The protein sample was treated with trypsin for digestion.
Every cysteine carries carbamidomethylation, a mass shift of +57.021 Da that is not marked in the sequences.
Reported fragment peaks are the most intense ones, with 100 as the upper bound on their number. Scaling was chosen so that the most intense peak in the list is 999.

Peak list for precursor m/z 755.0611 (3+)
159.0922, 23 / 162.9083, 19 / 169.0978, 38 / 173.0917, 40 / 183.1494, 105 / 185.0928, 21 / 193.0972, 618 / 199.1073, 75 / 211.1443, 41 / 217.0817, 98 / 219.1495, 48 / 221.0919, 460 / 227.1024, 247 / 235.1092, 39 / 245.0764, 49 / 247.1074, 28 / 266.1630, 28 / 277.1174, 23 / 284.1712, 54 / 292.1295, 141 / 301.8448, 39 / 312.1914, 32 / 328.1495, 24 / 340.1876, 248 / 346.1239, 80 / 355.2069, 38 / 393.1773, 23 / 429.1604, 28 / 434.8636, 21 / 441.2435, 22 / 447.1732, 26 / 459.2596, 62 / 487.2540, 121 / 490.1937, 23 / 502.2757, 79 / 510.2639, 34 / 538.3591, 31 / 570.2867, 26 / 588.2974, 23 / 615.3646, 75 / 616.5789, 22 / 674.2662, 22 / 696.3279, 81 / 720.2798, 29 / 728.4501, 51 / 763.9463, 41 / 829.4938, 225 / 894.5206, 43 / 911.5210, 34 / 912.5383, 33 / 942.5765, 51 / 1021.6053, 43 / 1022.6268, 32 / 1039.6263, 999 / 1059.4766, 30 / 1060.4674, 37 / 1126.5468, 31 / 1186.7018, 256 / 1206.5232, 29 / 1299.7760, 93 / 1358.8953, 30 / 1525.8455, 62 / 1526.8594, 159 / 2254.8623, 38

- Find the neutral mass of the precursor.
  2262.161 Da, the result of (m/z minus 1.00728) times 3.

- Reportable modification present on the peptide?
  No, nothing to report.

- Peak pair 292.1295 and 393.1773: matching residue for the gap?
  The gap comes to 101.0478. The residue that fits is threonine (T), residue mass 101.0477.

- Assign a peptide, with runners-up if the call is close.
  GYATDETPELFPLTLLFAHK (prob. 0.99)

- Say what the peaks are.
  173.0917  int. AT
183.1494  int. PL-CO
193.0972  a2
199.1073  int. TP
211.1443  int. PL
217.0817  int. TD
221.0919  b2
227.1024  int. PE
235.1092  int. YA
245.0764  int. DE
266.1630  y2-H2O
284.1712  y2
292.1295  b3
312.1914  int. PLT
328.1495  int. ETP
340.1876  int. PEL
346.1239  int. TDE
355.2069  y3
393.1773  b4
447.1732  int. TDET
459.2596  int. FPLT
487.2540  int. PELF
490.1937  b5-H2O
502.2757  y4
538.3591  int. PLTLL
615.3646  y5
720.2798  b7-H2O
728.4501  y6
829.4938  y7
942.5765  y8
1021.6053  y9-H2O
1039.6263  y9
1059.4766  b10-H2O
1186.7018  y10
1206.5232  b11-H2O
1299.7760  y11